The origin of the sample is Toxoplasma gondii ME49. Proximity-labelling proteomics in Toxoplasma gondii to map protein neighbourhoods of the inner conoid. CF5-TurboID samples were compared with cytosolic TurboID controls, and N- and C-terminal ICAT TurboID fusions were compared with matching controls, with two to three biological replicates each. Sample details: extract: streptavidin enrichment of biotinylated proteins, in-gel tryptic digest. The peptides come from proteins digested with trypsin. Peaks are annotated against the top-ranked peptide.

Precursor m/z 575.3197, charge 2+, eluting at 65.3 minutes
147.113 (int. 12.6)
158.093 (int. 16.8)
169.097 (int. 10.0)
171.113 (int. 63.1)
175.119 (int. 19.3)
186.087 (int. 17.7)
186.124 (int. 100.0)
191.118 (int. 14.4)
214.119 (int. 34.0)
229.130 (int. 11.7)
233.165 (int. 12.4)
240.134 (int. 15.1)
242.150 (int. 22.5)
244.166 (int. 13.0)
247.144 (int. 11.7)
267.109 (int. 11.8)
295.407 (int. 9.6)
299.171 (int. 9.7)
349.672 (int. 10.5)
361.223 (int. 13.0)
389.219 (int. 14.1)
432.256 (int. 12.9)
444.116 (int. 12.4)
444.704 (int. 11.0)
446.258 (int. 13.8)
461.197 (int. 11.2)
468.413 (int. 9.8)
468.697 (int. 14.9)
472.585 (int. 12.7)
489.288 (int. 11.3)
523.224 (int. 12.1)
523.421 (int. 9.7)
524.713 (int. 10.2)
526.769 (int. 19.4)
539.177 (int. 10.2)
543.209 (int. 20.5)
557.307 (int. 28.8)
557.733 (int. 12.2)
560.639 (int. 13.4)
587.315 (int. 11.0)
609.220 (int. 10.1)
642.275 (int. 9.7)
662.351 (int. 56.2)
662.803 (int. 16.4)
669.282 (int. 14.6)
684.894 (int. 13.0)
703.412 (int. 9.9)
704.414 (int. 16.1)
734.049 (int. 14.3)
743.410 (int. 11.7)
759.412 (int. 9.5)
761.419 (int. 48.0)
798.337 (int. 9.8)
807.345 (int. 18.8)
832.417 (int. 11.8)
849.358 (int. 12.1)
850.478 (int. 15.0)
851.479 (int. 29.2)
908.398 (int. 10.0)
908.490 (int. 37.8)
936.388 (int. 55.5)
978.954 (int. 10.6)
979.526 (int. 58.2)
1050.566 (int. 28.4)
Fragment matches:
ion	m/z
b2	171.11
y8	979.53
y5	662.35
y6	761.42
y7	908.49
b6-H2O	557.31
y9	1050.57
b3	242.15
b4	389.22
a4	361.22
y1	147.11
y6-H2O	743.41
Proposed peptides:
- VAAFVSWLEK (almost certain)
Theoretical neutral mass: 1148.6230 Da
Mass error: +1.6 ppm
Share of listed intensity explained: 32%
Backbone bonds with an ion: 6 of 9
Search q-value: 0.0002
Source protein: Heavy metal translocating P-type ATPase subfamily protein (TGME49_201150, S8F6K7)
Species: Toxoplasma gondii
Observed mass: 1148.625 Da
Order not shown by the fragments: S6-E9